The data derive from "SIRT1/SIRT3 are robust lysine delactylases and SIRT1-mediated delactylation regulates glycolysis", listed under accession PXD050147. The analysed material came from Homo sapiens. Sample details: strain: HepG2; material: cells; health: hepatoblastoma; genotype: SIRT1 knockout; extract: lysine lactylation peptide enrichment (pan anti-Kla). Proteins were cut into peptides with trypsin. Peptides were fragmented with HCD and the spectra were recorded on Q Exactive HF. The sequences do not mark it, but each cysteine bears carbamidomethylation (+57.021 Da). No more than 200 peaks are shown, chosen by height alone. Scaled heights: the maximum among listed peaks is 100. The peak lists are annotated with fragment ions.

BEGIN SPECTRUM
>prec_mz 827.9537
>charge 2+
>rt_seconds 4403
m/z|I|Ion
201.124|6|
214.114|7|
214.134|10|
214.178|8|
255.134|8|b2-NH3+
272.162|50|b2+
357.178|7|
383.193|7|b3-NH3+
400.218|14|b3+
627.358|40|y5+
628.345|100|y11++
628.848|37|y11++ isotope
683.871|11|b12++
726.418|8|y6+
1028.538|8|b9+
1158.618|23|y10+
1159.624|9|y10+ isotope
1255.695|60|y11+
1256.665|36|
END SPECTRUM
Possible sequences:
  AK(lac)QPPSTFVPQINR (confidence 0.30)